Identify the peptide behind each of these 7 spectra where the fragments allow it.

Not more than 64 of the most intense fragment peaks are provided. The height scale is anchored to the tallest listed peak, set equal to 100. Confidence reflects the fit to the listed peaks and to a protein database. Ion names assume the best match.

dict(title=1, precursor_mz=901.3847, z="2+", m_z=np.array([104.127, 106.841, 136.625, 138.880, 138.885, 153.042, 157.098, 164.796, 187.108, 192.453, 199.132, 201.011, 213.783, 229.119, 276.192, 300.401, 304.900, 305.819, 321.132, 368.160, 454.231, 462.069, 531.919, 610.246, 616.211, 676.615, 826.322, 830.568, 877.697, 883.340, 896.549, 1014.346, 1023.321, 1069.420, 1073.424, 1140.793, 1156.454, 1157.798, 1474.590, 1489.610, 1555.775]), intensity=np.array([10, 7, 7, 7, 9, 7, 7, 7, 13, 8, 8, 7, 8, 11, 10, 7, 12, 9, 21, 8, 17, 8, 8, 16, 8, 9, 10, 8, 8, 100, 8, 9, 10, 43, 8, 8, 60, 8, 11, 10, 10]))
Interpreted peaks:
m/z 610.246: y4
m/z 826.322: y6 +SE
m/z 883.340: y7 +G
m/z 1069.420: y8 +W
m/z 1156.454: y9 +S
m/z 1474.590: y12 +GNF
m/z 229.119: b2 +LD
m/z 157.098: int. VG
Ranking:
1. LDVGNFSWGSEC[Carbamidomethyl]C[Carbamidomethyl]TR[Methyl] | fairly high, 85%
Elemental formula: C75H112N22O26S2

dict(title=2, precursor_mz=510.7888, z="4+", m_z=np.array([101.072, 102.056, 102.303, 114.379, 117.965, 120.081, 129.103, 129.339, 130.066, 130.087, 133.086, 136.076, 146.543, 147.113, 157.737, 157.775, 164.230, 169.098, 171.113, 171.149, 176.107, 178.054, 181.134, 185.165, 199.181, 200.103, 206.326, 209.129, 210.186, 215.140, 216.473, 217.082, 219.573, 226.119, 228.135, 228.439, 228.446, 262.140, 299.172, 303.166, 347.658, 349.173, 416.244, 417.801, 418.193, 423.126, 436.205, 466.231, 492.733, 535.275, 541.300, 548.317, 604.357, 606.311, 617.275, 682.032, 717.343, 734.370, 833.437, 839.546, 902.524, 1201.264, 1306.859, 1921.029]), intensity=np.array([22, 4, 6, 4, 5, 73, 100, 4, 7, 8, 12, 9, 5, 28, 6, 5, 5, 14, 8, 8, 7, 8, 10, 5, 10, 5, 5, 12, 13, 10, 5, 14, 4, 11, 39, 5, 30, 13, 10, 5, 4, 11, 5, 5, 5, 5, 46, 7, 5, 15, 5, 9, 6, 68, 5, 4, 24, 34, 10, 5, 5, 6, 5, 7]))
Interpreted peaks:
m/z 147.113: y1 +K
m/z 262.140: y2 +S[Formyl]
m/z 349.173: y3 +S
m/z 436.205: y4 +S
m/z 535.275: y5 +V
m/z 606.311: y6 +A
m/z 734.370: y7 +Q
m/z 833.437: y8 +V
m/z 129.103: b2++ +KK
m/z 604.357: b12++
m/z 130.087: y1-NH3
m/z 418.193: y4-H2O
m/z 717.343: y7-NH3
m/z 169.098: int. PA
m/z 171.113: int. AV
m/z 200.103: int. QA
m/z 217.082: int. SE
m/z 226.119: int. PAG
m/z 228.135: int. VQ
m/z 299.172: int. VQA
m/z 101.072: imm. Q
m/z 102.056: imm. E
Ranking:
1. KKPAGPSVSELIVQAVSSS[Formyl]K | low, 40%

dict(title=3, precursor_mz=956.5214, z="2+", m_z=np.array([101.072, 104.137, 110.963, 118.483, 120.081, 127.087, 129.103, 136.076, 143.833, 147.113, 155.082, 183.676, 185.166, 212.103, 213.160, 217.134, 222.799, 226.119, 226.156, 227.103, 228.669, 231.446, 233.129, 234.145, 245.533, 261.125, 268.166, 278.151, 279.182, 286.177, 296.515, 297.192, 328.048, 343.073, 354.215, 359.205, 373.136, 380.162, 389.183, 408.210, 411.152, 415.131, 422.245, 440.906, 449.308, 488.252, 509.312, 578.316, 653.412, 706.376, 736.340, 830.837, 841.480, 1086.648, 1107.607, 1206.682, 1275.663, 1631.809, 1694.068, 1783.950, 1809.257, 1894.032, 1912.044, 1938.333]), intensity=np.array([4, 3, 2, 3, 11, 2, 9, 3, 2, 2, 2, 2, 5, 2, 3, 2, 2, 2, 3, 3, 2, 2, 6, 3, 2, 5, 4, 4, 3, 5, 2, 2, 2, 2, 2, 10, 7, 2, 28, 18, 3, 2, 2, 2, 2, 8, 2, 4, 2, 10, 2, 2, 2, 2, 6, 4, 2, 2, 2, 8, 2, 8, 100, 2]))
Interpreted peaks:
m/z 147.113: y1 +K
m/z 234.145: y2 +S
m/z 408.210: y4 +SS
m/z 578.316: y6 +AV
m/z 706.376: y7 +Q
m/z 1783.950: y18
m/z 226.156: b2 +KP
m/z 297.192: b3 +A
m/z 354.215: b4 +G
m/z 1107.607: b11
m/z 1206.682: b12 +V
m/z 129.103: y1-H2O
m/z 279.182: b3-H2O
m/z 1912.044: prec
m/z 101.072: imm. Q
Ranking:
1. KPAGPSVS[Formyl]ELIVQAVSSSK | medium, 70%
2. KPAGPS[Formyl]VSELIVQAVSSSK | very low, 15%
Localization is not certain.

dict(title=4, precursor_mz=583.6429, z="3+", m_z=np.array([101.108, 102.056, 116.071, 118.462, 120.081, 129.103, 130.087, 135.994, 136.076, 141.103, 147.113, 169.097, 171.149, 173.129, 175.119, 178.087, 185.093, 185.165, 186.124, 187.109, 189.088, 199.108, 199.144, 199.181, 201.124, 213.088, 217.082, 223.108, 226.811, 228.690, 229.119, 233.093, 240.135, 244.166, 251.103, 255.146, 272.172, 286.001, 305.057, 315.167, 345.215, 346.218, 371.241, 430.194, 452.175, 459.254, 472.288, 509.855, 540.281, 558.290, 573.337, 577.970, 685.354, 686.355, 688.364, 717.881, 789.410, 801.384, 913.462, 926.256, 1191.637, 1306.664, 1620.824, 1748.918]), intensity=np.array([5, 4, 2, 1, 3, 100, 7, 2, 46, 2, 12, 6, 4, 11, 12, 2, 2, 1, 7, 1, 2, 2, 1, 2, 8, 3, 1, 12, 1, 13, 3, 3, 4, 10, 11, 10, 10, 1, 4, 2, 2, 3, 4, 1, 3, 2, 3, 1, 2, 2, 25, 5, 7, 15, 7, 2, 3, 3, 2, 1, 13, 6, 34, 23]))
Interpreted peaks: -
Ranking: none found

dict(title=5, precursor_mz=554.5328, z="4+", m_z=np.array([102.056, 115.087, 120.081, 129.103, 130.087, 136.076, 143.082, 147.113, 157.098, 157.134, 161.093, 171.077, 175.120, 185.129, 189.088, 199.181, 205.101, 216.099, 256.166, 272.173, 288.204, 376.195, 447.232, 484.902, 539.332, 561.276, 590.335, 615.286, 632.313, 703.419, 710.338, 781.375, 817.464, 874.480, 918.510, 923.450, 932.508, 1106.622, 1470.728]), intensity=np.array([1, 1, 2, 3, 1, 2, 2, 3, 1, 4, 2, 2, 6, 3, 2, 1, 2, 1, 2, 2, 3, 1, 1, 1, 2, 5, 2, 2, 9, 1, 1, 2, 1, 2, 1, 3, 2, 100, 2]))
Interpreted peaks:
m/z 175.120: y1 +R
m/z 376.195: y3 +NS
m/z 447.232: y4 +A
m/z 561.276: y5 +N
m/z 632.313: y6 +A
m/z 129.103: b2++ +KK
m/z 1470.728: b12
m/z 615.286: y6-NH3
m/z 102.056: imm. E
Ranking:
1. KKVW[Oxidation]LDPNETNEIANANSR | very low, 25%
2. KKVWLDP[Oxidation]NETNEIANANSR | very low, 5%
Localization is not certain.

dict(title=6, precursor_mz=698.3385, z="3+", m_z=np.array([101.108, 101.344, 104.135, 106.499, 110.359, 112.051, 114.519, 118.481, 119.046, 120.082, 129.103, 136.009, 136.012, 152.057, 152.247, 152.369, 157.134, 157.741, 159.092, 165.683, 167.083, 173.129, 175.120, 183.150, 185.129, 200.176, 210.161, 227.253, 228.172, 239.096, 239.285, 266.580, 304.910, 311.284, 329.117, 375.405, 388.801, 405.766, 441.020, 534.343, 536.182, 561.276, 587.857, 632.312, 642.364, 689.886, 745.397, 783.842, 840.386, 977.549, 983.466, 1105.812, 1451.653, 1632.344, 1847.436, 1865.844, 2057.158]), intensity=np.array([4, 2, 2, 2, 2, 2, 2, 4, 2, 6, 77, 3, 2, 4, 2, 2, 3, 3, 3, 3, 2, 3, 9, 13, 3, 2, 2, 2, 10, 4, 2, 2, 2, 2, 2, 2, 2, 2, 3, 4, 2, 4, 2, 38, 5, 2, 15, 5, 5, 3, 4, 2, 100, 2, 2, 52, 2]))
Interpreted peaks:
m/z 175.120: y1 +R
m/z 561.276: y5
m/z 632.312: y6 +A
m/z 745.397: y7 +I
m/z 1451.653: y13
m/z 783.842: y14++ +D
m/z 840.386: y15++ +L
m/z 1865.844: y16 +W
m/z 228.172: b2 +KV
m/z 642.364: b5 +WLD
m/z 210.161: b2-H2O
m/z 101.108: a1
m/z 200.176: a2
m/z 157.134: int. IA-CO
m/z 185.129: int. IA
m/z 159.092: imm. W
Ranking:
1. KVWLDPNETNEIANANSR and a sodium ion in place of a proton (+21.982 Da), position not fixed by the fragments | low, 40%

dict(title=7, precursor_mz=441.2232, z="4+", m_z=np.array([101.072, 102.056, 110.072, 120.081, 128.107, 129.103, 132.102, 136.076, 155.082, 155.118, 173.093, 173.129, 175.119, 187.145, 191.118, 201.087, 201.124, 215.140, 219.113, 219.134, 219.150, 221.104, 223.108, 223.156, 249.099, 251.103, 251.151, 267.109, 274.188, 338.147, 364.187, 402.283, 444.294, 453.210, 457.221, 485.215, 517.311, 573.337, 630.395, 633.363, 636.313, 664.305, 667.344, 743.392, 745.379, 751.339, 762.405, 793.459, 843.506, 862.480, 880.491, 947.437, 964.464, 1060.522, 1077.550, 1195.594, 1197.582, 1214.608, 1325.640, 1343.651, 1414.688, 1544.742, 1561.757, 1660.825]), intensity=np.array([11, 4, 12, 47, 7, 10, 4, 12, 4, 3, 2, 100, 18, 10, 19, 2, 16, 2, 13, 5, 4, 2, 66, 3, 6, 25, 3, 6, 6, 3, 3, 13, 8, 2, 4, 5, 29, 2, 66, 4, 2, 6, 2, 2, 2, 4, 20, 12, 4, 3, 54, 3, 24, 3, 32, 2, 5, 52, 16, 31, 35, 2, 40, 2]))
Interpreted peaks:
m/z 175.119: y1 +R
m/z 633.363: y4 +C[Propionamide]KR
m/z 762.405: y5 +E
m/z 964.464: y7 +SD
m/z 1077.550: y8 +I
m/z 1214.608: y9 +H
m/z 1343.651: y10 +E
m/z 1414.688: y11 +A
m/z 1561.757: y12 +F
m/z 1660.825: y13 +V
m/z 201.124: b2 +TV
m/z 745.379: y5-NH3
m/z 947.437: y7-NH3
m/z 1060.522: y8-NH3
m/z 1197.582: y9-NH3
m/z 1325.640: y10-H2O
m/z 1544.742: y12-NH3
m/z 173.129: a2
m/z 173.093: int. AE-CO
m/z 191.118: int. FA-CO
m/z 201.087: int. AE
m/z 219.113: int. FA
m/z 223.156: int. HI-CO
m/z 249.099: int. EH-H2O
m/z 251.151: int. HI
m/z 267.109: int. EH
m/z 338.147: int. AEH
m/z 453.210: int. HISD
m/z 485.215: int. FAEH
m/z 102.056: imm. E
m/z 110.072: imm. H
m/z 120.081: imm. F
Ranking:
1. TVFAEHISDEC[Propionamide]KRR | medium, 75%

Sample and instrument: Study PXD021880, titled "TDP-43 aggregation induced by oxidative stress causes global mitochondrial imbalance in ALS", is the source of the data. Species of origin: Mus musculus. The digestion used trypsin. Tandem mass spectra were obtained on Q Exactive HF. Multiply charged fragments may be listed at their singly charged m/z, since the data were charge-deconvoluted.